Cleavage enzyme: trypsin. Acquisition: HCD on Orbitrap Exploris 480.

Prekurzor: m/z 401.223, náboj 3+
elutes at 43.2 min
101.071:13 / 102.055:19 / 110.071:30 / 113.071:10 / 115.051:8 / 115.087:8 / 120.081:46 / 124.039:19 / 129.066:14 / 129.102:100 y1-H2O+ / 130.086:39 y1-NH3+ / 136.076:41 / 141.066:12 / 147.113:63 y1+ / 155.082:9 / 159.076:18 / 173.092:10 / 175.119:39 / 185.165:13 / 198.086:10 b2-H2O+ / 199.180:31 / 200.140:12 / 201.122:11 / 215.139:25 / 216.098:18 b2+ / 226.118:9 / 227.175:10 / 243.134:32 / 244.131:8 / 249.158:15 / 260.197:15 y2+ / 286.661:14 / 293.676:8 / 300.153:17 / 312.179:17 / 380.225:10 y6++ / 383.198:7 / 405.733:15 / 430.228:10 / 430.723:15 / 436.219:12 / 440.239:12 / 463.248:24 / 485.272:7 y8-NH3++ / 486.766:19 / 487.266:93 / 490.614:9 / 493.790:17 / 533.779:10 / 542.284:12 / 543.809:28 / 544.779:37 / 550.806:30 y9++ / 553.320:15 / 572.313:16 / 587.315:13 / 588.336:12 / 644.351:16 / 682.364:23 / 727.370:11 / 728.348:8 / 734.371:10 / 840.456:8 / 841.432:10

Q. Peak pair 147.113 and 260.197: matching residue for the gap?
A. Peak-to-peak difference 113.084; matches leucine or isoleucine (L/I), residue mass 113.084.

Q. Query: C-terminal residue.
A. Lysine, i.e. K.

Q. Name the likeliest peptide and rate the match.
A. TNNIDRDIIK
Estimated confidence: very high
Runners-up: none found

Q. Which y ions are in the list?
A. y1, y2, y6 and y9.

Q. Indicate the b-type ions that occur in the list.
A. b2.

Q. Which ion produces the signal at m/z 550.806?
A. Peak m/z 550.806 -> y9++: the last 9 residues (NNIDRDIIK), charge 2+.